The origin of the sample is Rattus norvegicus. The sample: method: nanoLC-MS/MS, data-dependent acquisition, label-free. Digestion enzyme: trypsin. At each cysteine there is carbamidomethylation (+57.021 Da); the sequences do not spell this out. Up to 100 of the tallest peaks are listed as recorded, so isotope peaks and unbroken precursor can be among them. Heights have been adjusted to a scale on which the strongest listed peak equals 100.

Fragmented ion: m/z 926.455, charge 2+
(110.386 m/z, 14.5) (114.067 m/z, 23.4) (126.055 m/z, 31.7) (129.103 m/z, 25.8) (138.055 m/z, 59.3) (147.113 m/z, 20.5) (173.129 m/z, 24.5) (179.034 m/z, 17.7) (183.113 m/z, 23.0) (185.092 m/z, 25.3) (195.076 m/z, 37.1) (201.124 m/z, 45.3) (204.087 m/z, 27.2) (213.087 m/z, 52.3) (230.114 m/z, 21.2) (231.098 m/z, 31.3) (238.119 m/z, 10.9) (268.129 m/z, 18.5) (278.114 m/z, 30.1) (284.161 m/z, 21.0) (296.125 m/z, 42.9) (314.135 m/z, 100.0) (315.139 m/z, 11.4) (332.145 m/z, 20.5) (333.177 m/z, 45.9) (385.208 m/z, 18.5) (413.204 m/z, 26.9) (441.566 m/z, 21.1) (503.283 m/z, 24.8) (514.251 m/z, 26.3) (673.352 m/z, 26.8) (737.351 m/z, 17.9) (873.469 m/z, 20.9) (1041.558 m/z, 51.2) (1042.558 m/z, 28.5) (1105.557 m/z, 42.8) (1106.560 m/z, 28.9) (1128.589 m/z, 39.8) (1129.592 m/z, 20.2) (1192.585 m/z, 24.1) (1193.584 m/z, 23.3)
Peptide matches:
#1 ETTVTQSPASLSM(ox)AVGEK (prob. 90%)
PTMs: oxidation on M13 | Chemical formula: C76H130N20O31S | Monoisotopic mass: 1850.8932 Da | Matched intensity: 58% | Bonds covered: 8 of 17 | Protein match: Ig-like domain-containing protein (ENSRNOG00000064041, A0A8I6AQD7) | Organism: Rattus norvegicus | Order taken from the database: E1-T2, V4-Q6, P8-L11, S12-M13, A14-V15, G16-E17
Peak labels: 147.113 is y1 | 333.177 is y3 | 503.283 is y5 | 737.351 is y7 | 1105.557 is y11 | 1192.585 is y12 | 231.098 is b2 | 332.145 is b3 | 129.103 is y1-H2O | 673.352 is y7-CH4SO | 873.469 is y9-CH4SO | 1041.558 is y11-CH4SO | 1128.589 is y12-CH4SO | 213.087 is b2-H2O | 314.135 is b3-H2O | 413.204 is b4-H2O | 514.251 is b5-H2O | 315.139 is b3-H2O iso1 | 1042.558 is y11-CH4SO iso1 | 1106.560 is y11 iso1 | 1129.592 is y12-CH4SO iso1 | 1193.584 is y12 iso1